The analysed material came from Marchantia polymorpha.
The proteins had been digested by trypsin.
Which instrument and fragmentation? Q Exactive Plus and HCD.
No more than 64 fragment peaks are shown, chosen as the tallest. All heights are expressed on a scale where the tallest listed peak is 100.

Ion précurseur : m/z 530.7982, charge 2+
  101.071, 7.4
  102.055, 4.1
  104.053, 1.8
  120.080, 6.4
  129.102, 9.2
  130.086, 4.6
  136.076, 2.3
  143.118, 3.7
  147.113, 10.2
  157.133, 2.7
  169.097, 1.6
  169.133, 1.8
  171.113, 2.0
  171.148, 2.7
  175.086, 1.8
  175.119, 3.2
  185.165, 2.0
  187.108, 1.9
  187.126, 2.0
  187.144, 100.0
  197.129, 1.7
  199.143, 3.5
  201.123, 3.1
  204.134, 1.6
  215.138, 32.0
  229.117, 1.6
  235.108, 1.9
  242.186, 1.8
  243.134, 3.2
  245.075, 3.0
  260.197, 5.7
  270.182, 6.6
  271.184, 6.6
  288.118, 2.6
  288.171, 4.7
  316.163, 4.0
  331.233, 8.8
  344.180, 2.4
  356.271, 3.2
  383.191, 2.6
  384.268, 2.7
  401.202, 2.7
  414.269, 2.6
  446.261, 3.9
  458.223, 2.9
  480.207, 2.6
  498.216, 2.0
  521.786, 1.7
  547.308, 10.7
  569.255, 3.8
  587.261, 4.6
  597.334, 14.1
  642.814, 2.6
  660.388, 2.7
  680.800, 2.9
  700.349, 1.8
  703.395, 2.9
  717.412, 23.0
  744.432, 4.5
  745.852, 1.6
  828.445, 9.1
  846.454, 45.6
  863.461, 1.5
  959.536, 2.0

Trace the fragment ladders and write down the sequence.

Precursor m/z 530.7982 at 2+ works out to 1059.582 Da neutral mass.

y series (read from the C-terminus; start 19.018, water plus a proton):
y1 147.113: +128.095 = K
y2 260.197: +113.084 = L/I
y3 331.233: +71.036 = A
y4 446.261: +115.028 = D
y5 547.308: +101.047 = T
y6 660.388: +113.080 = L/I
y7 717.412: +57.024 = G
y8 846.454: +129.042 = E
y9 959.536: +113.082 = L/I
The gap from the last y ion to the whole peptide (MH+) is 101.05, which corresponds to T

b ladder (N-terminus first), start = proton (1.007):
b2 215.138: +214.131 = a gap, perhaps L/I + T
b3 344.180: +129.042 = E
b4 401.202: +57.022 = G

The spectrum is assigned to TLEGITDALK, calculated mass 1059.581 Da. The ladders do not distinguish L from I.

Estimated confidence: 0.99
Assigned peaks: imm(E) at 102.06; y1-H2O at 129.10; y1-NH3 at 130.09; int(GI-CO) at 143.12; y1 at 147.11; int(GI) at 171.11; a2 at 187.14; b2-H2O at 197.13; b2 at 215.14; y2-H2O at 242.19; int(LE) at 243.13; y2 at 260.20; int(TDA) at 288.12; y3 at 331.23; b3 at 344.18; b4-H2O at 383.19; b4 at 401.20; y4 at 446.26; prec-H2O²⁺ at 521.79; y5 at 547.31; y6 at 660.39; y7 at 717.41; y8-H2O at 828.45; y8 at 846.45; y9 at 959.54